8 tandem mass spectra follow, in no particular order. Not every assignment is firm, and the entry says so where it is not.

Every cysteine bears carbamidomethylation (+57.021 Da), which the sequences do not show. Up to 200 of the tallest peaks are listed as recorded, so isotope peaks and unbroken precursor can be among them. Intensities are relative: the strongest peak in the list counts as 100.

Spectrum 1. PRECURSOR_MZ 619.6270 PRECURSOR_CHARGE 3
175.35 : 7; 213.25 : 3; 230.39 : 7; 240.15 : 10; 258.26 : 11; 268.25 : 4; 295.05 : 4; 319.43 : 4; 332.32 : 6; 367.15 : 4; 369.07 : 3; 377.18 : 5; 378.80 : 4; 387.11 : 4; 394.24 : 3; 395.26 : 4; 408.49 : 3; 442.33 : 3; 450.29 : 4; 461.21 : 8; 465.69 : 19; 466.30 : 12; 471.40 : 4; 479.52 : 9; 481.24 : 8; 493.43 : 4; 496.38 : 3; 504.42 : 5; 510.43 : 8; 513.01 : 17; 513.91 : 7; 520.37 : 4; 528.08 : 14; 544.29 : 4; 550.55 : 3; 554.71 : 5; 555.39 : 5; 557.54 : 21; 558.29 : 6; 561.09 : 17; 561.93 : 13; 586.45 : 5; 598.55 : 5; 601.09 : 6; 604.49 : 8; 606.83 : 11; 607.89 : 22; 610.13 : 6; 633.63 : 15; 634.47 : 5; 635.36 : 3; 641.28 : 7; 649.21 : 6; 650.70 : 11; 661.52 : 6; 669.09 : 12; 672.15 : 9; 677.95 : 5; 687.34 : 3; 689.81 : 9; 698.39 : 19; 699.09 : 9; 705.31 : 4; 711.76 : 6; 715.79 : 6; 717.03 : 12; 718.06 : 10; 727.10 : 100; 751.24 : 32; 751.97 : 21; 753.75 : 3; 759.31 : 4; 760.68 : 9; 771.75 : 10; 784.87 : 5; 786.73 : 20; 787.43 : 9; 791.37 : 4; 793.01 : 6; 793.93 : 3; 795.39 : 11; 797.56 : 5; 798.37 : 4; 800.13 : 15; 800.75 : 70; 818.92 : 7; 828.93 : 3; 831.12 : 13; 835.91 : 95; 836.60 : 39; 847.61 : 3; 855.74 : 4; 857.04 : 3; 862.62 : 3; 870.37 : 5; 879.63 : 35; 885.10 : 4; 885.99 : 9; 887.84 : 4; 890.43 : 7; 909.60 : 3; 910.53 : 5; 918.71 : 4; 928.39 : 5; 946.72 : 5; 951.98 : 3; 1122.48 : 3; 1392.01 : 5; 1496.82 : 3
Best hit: VSAFGGSVQPSTSGS(ph)RPR [unlikely, 35%]; alternatively VSAFGGSVQPS(ph)TSGSRPR [unlikely, 30%]; alternatively VSAFGGSVQPSTS(ph)GSRPR [unlikely, 20%]; alternatively VSAFGGSVQPST(ph)SGSRPR [unlikely, 15%]
Too few site-determining ions to place the modification firmly.
Marked peaks for the leading candidate: b3-H2O at 240.15, b3 at 258.26, b10++ at 465.69, y9++ at 513.01, y10-H3PO4++ or y15-H2O+++ at 528.08, y6-H3PO4 at 641.28, y14-H3PO4++ at 677.95, b8-H2O at 687.34, y13-NH3++ or y13-H2O++ at 689.81, y13++ at 698.39, b8 at 705.31, y14++ at 727.10, y15-H3PO4++ at 751.24, b17-H3PO4++ at 793.01, y15++ at 800.75, y16++ at 835.91, y17++ at 879.63

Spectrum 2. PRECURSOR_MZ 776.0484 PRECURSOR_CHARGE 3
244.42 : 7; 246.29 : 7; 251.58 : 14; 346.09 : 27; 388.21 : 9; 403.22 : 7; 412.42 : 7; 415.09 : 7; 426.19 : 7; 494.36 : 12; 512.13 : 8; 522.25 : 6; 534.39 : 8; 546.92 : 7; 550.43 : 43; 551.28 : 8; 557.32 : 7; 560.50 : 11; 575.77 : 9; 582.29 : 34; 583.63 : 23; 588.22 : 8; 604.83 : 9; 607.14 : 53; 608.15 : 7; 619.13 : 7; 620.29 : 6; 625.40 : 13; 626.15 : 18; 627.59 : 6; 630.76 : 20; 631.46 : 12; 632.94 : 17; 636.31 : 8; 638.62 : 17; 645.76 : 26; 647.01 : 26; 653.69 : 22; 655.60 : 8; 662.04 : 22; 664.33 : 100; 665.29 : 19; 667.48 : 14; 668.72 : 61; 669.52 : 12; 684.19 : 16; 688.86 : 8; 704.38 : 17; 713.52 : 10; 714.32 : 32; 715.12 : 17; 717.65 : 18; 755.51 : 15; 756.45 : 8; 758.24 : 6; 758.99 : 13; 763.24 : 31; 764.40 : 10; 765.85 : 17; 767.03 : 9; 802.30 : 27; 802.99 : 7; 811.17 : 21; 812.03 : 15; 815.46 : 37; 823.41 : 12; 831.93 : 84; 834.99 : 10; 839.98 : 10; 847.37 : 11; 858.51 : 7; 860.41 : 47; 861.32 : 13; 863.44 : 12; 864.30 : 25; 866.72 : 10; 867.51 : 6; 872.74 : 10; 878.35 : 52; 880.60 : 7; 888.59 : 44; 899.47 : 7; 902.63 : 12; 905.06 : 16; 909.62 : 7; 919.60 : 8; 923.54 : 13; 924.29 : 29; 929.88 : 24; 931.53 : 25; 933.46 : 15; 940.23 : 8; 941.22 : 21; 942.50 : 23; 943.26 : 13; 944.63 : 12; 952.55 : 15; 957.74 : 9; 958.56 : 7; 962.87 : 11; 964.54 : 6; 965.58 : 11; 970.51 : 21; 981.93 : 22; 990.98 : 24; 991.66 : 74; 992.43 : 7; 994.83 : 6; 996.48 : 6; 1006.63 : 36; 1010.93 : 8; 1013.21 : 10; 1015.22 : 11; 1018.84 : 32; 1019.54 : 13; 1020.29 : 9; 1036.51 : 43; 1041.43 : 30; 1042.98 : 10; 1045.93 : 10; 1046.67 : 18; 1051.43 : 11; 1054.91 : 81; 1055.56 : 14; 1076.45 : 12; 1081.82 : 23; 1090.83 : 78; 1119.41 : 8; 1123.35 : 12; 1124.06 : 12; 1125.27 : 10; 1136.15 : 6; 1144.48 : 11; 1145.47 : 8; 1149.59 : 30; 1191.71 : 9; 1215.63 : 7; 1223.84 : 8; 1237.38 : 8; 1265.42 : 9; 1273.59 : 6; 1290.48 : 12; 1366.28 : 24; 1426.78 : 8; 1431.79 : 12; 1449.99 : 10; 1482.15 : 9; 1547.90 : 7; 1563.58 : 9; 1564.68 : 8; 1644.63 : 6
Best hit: LTSASS(ph)APVAALDALDVGGFGGAAK [possible, 60%]; alternatively LTSAS(ph)SAPVAALDALDVGGFGGAAK [unlikely, 20%]; alternatively LTS(ph)ASSAPVAALDALDVGGFGGAAK [unlikely, 10%]; alternatively LT(ph)SASSAPVAALDALDVGGFGGAAK [unlikely, 5%]
Too few site-determining ions to place the modification firmly.
Marked peaks for the leading candidate: y4 at 346.09, y5 at 403.22, y6 at 550.43, y6 isotope at 551.28, y7 at 607.14, y7 isotope at 608.15, b13++ at 632.94, y14++ at 645.76, y8 at 664.33, y8 isotope at 665.29, b14++ at 668.72, y9 at 763.24, y9 isotope at 764.40, b17++ at 831.93, b19-H3PO4++ at 839.98, b18++ at 860.41, y10 at 878.35, b10 at 965.58, b22-H3PO4++ at 970.51, b21++ at 990.98, y11 at 991.66, y22++ at 1013.21, b22++ at 1019.54, b11 at 1036.51, b23++ at 1054.91, b24++ at 1090.83, b12 at 1149.59, y14-NH3 at 1273.59, y14 at 1290.48, b16 at 1563.58, b16 isotope at 1564.68

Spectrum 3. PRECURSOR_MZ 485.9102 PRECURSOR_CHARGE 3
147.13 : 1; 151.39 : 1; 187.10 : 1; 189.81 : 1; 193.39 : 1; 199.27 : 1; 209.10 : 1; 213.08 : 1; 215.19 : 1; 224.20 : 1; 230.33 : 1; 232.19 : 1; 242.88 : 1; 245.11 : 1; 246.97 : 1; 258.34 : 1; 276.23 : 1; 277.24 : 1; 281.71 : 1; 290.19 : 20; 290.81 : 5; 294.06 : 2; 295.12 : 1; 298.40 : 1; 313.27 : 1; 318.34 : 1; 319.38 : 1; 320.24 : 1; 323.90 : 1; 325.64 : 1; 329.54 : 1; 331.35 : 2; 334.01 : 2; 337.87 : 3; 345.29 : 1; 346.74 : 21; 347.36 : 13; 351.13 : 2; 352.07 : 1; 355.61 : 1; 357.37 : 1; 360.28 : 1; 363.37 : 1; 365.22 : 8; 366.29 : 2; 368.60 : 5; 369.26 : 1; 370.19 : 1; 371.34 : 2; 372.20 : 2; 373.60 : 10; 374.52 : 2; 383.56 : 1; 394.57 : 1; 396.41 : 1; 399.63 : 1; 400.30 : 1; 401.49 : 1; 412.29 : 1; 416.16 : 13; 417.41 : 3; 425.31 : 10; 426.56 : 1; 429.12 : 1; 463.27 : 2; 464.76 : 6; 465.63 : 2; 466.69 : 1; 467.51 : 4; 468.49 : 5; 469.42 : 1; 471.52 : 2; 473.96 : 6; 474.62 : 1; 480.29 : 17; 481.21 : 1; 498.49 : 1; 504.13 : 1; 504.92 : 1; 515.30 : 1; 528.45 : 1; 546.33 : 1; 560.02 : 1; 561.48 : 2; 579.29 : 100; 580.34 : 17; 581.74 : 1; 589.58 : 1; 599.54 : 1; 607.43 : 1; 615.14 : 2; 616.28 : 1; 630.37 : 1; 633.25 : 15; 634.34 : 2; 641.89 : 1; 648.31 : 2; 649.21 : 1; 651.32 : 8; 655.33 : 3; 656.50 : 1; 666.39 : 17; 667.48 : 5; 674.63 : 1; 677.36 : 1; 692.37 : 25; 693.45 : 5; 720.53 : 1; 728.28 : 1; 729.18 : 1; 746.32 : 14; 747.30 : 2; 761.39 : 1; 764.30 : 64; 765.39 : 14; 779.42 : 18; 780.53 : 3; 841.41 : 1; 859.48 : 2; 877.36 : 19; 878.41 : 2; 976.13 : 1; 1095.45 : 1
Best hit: APS(ph)ITTLIVDAM(ox)K [likely, 75%]; alternatively APSIT(ph)TLIVDAM(ox)K [unlikely, 25%]
Too few site-determining ions to place the modification firmly.
Marked peaks for the leading candidate: y5++ at 290.19, y6-H2O++ at 337.87, y6++ at 346.74, y3 at 365.22, y3 isotope at 366.29, b7-H2O++ at 373.60, y4-NH3 at 463.27, y5 at 579.29, y5 isotope at 580.34, b6-H2O at 633.25, b6-H2O isotope at 634.34, b6 at 651.32, b12++ at 655.33, b7-H3PO4 at 666.39, b7-H3PO4 isotope at 667.48, y6 at 692.37, y6 isotope at 693.45, b7-H2O at 746.32, b7-H2O isotope at 747.30, b7 at 764.30, b7 isotope at 765.39, b8-H3PO4 at 779.42, b8-H3PO4 isotope at 780.53, b8-H2O at 859.48, b8 at 877.36, b8 isotope at 878.41

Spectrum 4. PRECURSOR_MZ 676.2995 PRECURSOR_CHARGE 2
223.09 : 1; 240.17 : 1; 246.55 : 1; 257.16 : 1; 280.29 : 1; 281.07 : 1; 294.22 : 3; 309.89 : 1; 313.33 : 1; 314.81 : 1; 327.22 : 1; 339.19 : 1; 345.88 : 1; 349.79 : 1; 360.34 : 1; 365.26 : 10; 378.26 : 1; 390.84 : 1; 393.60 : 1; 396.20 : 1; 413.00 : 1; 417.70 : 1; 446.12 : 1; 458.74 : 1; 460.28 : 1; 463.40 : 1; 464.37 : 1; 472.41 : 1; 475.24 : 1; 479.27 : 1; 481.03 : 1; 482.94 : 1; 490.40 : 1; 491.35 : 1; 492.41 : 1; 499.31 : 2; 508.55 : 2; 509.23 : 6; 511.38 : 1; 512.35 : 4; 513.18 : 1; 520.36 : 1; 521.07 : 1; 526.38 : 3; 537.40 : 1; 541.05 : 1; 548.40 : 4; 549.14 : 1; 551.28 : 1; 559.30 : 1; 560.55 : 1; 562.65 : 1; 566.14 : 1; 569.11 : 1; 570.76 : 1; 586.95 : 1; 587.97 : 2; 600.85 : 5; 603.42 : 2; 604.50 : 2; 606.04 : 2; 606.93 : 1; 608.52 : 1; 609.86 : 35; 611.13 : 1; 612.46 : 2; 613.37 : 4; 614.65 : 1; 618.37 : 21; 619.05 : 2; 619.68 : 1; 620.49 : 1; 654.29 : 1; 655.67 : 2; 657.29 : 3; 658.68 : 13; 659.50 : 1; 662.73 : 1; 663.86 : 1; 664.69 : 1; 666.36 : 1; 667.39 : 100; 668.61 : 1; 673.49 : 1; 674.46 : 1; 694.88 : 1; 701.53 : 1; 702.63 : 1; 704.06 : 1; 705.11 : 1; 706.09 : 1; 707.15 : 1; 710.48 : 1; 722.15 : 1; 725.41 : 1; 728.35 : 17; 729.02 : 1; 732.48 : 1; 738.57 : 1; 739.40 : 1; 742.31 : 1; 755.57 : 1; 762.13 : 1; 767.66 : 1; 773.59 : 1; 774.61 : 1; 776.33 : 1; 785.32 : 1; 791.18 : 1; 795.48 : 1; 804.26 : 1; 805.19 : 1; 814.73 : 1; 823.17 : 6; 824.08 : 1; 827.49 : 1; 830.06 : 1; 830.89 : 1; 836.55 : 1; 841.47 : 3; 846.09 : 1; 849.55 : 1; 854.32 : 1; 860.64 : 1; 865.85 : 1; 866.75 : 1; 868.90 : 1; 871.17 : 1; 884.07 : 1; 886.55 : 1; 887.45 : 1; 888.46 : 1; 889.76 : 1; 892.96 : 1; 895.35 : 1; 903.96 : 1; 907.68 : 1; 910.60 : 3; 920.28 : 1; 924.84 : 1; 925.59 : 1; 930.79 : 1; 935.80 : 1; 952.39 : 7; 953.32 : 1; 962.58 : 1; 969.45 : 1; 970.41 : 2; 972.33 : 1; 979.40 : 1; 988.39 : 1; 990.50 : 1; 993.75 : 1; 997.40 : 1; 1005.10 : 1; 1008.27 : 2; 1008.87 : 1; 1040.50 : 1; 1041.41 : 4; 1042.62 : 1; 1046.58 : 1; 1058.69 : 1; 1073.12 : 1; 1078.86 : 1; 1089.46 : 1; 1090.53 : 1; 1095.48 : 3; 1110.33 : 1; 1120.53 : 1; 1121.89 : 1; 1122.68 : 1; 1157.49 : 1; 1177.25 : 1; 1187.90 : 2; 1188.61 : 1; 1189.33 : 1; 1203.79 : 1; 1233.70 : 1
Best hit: QQSS(ph)IDTFAFK [likely, 80%]; alternatively QQS(ph)SIDTFAFK [unlikely, 20%]
Too few site-determining ions to place the modification firmly.
Marked peaks for the leading candidate: y2 at 294.22, y3 at 365.26, y4 at 512.35, y4 isotope at 513.18, b5-H3PO4 at 526.38, y9++ at 548.40, y5 at 613.37, parent-H2O++ at 667.39, y6 at 728.35, b7-NH3 at 823.17, b7-NH3 isotope at 824.08, y7 at 841.47, y8-H3PO4 at 910.60, b8-NH3 at 970.41, b9-NH3 at 1041.41, y9 at 1095.48

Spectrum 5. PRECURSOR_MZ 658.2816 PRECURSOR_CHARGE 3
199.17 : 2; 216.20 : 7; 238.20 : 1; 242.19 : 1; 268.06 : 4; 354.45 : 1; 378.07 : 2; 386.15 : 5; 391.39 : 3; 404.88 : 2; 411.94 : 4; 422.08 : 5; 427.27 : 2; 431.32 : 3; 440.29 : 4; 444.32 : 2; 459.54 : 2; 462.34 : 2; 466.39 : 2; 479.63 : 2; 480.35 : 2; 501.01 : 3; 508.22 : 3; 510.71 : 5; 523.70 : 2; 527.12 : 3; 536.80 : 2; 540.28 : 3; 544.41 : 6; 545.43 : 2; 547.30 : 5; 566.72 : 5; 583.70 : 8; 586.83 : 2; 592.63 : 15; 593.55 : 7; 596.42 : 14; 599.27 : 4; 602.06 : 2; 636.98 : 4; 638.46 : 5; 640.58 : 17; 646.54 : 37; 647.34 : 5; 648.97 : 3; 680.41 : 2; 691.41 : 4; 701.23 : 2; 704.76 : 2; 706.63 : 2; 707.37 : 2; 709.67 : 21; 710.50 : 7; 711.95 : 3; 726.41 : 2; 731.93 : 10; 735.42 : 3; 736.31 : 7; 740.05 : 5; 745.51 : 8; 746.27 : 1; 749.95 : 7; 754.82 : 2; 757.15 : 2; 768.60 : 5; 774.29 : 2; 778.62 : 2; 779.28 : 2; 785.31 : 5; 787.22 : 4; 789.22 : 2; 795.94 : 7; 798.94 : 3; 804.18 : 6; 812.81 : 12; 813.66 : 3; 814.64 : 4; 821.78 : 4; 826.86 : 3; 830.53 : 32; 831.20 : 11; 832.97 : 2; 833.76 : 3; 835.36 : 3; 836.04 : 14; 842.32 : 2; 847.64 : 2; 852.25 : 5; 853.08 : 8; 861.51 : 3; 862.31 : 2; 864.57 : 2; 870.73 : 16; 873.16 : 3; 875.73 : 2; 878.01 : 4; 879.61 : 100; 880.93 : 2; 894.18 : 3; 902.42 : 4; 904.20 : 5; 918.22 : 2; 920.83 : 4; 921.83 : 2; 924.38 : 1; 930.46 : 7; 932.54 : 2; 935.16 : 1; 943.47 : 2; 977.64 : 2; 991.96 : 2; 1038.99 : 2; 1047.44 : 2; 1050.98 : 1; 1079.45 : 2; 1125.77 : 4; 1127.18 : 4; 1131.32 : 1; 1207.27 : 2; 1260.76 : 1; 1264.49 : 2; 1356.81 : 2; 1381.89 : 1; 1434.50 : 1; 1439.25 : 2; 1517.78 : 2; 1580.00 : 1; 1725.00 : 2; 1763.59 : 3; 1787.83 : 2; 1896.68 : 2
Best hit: SQSTASM(ox)PHADSTAS(ph)LASK [possible, 45%]; alternatively SQSTASM(ox)PHADS(ph)TASLASK [possible, 40%]; alternatively SQSTASM(ox)PHADST(ph)ASLASK [unlikely, 10%]
Too few site-determining ions to place the modification firmly.
Marked peaks for the leading candidate: b2-NH3 at 199.17, b4-H2O at 386.15, y9-H3PO4++ at 431.32, y15-H3PO4++ at 736.31, y14++ at 749.95, y15++ at 785.31, y17-H3PO4++ at 830.53, y16++ at 836.04, b17++ or y17-H2O++ at 870.73, y17++ at 879.61, y10-H3PO4 at 932.54, y18-H3PO4 at 1787.83

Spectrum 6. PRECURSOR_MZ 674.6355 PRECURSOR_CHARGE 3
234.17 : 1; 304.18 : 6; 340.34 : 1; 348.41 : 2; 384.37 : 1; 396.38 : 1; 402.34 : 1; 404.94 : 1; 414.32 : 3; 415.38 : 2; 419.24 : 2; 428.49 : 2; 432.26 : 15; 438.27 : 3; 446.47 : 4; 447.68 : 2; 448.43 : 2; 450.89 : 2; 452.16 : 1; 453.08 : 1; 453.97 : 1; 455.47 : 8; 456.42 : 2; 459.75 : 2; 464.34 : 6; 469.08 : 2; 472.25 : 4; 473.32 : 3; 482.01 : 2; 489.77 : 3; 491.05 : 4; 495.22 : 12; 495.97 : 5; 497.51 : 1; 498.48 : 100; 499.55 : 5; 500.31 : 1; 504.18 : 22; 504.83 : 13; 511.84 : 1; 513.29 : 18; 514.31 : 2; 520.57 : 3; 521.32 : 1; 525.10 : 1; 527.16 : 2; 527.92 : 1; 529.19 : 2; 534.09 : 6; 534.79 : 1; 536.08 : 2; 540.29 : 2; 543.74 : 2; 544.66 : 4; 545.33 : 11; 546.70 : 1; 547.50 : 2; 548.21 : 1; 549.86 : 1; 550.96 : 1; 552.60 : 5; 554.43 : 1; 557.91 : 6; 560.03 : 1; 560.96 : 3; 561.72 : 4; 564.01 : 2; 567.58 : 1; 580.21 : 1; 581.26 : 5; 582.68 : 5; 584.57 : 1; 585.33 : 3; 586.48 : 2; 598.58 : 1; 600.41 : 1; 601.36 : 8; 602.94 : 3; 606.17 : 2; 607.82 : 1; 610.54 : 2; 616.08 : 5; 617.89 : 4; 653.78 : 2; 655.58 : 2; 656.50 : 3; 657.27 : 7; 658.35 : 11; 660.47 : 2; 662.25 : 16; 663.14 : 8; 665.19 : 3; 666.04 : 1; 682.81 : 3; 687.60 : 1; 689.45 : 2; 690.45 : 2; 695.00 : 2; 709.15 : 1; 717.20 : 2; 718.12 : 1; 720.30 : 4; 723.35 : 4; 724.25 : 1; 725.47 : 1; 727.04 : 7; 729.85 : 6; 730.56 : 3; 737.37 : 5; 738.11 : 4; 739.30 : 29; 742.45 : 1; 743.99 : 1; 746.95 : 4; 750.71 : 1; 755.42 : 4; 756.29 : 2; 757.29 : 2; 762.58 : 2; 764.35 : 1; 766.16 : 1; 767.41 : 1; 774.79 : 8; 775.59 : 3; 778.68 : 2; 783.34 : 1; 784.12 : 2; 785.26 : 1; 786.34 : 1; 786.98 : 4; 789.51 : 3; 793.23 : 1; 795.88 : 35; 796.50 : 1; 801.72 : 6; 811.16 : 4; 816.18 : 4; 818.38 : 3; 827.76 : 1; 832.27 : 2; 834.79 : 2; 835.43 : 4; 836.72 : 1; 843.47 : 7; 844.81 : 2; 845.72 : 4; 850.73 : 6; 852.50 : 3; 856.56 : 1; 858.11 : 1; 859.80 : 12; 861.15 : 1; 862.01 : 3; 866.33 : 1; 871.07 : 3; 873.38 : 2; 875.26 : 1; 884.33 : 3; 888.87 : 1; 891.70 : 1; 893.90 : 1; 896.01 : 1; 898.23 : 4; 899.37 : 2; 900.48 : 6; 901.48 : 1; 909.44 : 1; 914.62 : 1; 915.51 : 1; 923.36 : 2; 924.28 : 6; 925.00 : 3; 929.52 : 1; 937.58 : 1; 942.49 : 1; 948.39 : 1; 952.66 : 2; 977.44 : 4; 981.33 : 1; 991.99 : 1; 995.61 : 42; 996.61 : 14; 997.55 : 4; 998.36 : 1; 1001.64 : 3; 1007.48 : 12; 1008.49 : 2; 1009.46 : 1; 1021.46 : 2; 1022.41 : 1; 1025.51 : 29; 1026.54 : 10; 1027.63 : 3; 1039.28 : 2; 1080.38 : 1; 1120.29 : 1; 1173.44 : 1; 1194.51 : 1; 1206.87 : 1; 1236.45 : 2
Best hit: NS(ph)SSGGPPADATGGQLLQER [possible, 45%]; alternatively NSS(ph)SGGPPADATGGQLLQER [unlikely, 35%]; alternatively NSSS(ph)GGPPADATGGQLLQER [unlikely, 15%]
Too few site-determining ions to place the modification firmly.
Marked peaks for the leading candidate: y2 at 304.18, y3 at 432.26, b6-H3PO4 at 472.25, b5-H2O at 495.22, y4 at 545.33, y5 at 658.35, b9-H3PO4 at 737.37, b16++ at 739.30, y15++ at 755.42, b17++ at 795.88, y7 at 843.47, b18++ at 859.80, y8 at 900.48, y8 isotope at 901.48, y9 at 1001.64

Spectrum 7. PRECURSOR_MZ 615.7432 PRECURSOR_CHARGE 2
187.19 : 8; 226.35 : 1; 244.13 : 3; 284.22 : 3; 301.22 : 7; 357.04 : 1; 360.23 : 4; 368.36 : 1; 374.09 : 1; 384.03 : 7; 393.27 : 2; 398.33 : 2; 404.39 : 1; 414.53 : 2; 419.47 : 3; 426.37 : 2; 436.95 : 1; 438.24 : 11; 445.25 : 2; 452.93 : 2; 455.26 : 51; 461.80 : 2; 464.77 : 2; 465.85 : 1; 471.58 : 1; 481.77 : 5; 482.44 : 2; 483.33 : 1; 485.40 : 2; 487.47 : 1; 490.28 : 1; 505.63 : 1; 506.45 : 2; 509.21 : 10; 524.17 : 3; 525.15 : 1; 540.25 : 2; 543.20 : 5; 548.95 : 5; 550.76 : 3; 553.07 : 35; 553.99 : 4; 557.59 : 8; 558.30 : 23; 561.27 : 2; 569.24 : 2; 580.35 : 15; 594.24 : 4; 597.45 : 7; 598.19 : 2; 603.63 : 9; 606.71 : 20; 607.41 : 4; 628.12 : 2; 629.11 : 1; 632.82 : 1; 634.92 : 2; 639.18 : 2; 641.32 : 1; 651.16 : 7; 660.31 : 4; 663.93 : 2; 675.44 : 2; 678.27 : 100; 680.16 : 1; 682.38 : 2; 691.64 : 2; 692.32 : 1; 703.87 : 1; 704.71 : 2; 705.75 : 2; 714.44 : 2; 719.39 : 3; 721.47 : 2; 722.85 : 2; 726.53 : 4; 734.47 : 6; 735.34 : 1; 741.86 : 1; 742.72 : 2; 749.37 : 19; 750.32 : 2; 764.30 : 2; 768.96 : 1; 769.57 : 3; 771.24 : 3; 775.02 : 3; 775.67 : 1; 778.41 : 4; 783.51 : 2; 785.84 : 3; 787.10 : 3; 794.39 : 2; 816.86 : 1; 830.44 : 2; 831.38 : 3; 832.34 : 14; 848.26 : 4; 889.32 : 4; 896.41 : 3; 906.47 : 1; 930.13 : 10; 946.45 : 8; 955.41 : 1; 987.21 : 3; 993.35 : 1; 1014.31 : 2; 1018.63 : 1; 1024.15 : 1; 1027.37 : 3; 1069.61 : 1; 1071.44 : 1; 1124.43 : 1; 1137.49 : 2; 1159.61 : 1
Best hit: S(ph)LSNAPS(ph)LGGPA [likely, 65%]; alternatively SLS(ph)NAPS(ph)LGGPA [unlikely, 35%]
Too few site-determining ions to place the modification firmly.
Marked peaks for the leading candidate: y2 at 187.19, y3 at 244.13, y4 at 301.22, b4-H3PO4 at 384.03, b5-H3PO4 at 455.26, b5 at 553.07, b5 isotope at 553.99, y7-H3PO4 at 580.35, parent-H2O++ at 606.71, y7-H2O at 660.31, y7 at 678.27, b7-H3PO4 at 719.39, y8 at 749.37, y8 isotope at 750.32, b8-H3PO4 at 832.34, b9-H3PO4 at 889.32, b8 at 930.13, b10-H3PO4 at 946.45, b9 at 987.21, b10-NH3 at 1027.37

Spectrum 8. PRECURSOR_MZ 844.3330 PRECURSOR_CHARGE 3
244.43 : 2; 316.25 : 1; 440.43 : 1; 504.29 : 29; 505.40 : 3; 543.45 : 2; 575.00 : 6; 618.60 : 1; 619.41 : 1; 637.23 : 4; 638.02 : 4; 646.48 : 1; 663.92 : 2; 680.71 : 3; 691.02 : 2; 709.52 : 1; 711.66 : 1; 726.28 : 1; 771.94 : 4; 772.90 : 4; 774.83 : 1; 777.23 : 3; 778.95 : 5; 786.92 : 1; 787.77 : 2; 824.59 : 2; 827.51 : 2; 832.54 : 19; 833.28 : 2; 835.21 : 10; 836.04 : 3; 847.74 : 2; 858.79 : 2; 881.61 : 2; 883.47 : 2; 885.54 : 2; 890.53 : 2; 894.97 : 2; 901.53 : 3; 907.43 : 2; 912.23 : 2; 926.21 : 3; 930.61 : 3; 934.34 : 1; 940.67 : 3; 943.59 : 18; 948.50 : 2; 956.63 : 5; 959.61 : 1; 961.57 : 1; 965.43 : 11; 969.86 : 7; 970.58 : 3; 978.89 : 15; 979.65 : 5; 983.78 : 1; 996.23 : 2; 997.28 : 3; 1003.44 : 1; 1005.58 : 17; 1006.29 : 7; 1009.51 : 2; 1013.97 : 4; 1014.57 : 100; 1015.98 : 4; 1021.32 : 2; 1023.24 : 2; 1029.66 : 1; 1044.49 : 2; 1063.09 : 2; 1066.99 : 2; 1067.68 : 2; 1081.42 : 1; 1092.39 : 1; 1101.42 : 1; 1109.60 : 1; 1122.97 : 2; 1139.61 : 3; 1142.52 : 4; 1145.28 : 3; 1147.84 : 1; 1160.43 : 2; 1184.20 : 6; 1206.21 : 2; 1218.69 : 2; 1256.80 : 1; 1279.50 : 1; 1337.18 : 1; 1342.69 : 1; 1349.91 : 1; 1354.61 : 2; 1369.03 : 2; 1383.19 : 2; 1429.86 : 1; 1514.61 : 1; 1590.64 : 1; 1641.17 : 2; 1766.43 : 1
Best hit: QGAAADTGGTAS(ph)DGNGDDDEAAPLM(ox)K [possible, 45%]; alternatively QGAAADTGGT(ph)ASDGNGDDDEAAPLM(ox)K [unlikely, 30%]; alternatively QGAAADT(ph)GGTASDGNGDDDEAAPLM(ox)K [unlikely, 15%]
Too few site-determining ions to place the modification firmly.
Marked peaks for the leading candidate: y4 at 504.29, y4 isotope at 505.40, y18-H3PO4++ at 881.61, b11-H2O at 883.47, b11 at 901.53, y18++ at 930.61, b20++ at 943.59, b22-H3PO4++ at 965.43, b21-H2O++ at 969.86, b21++ at 978.89, y9 or b22-H2O++ at 1005.58, y20++ at 1009.51, b23-H3PO4++ at 1013.97, b22++ at 1014.57, y21++ at 1066.99, b14-H3PO4 at 1142.52, y11-NH3 at 1160.43, b15 at 1354.61

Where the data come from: For digestion, trypsin was used. Instrument | LTQ Orbitrap. Fragment tolerance: 0.5 m/z.